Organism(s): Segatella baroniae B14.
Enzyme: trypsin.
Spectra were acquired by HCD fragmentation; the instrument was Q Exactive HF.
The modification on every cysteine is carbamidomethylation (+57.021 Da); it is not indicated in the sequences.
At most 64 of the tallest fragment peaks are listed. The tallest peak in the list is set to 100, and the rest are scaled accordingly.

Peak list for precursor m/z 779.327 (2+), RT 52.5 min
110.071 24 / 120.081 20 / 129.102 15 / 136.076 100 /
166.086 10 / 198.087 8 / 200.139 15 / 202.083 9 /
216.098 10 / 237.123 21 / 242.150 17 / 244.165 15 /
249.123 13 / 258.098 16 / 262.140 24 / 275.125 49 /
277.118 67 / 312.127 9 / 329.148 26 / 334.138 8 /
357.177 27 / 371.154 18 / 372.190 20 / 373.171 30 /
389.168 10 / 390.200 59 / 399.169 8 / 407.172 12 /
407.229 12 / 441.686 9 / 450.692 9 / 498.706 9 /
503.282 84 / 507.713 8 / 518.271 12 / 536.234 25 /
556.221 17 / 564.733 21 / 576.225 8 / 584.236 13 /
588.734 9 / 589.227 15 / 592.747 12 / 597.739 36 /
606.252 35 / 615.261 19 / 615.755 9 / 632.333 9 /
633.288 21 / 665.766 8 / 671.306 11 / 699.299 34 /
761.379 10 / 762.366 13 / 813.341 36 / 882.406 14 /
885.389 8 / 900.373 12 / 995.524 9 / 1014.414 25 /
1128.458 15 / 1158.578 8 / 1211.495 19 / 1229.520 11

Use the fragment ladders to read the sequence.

The precursor's neutral mass is 1556.639 Da, given m/z 779.327 and charge 2+.

In the b series, reading runs from the N-terminus and begins at a proton (1.007):
b2 275.125: +274.118 = a gap consistent with H + H
b3 389.168: +114.043 = N
b4 536.234: +147.066 = F
b5 699.299: +163.065 = Y
b6 813.341: +114.042 = N
b7 900.373: +87.032 = S
b8 1014.414: +114.041 = N
b9 1128.458: +114.044 = N
Spacing between the final b ion and MH+ minus water: 411.18 = unidentified residues

Sequence with mass gaps: [274.118]NFYNSNN[411.18].

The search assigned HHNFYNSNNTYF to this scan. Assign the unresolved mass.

274.118 Da is HH, whose residues add up to 274.118.
411.18 Da is TYF, whose residues add up to 411.179.
The peptide's calculated mass is 1556.643 Da.

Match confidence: 99%
Assigned peaks: 110.071 (imm(H)), 120.081 (imm(F)), 136.076 (imm(Y)), 166.086 (y1), 198.087 (int(NT-H2O)), 202.083 (int(NS)), 216.098 (int(NT)), 275.125 (b2), 329.148 (y2), 371.154 (b3-H2O), 389.168 (b3), 407.172 (b6^2), 441.686 (b7-H2O^2), 450.692 (b7^2), 498.706 (b8-H2O^2), 507.713 (b8^2), 536.234 (b4), 556.221 (b9-NH3^2), 564.733 (b9^2), 606.252 (b10-H2O^2), 615.261 (b10^2), 671.306 (a5), 699.299 (b5), 813.341 (b6), 900.373 (b7), 1014.414 (b8), 1128.458 (b9), 1211.495 (b10-H2O)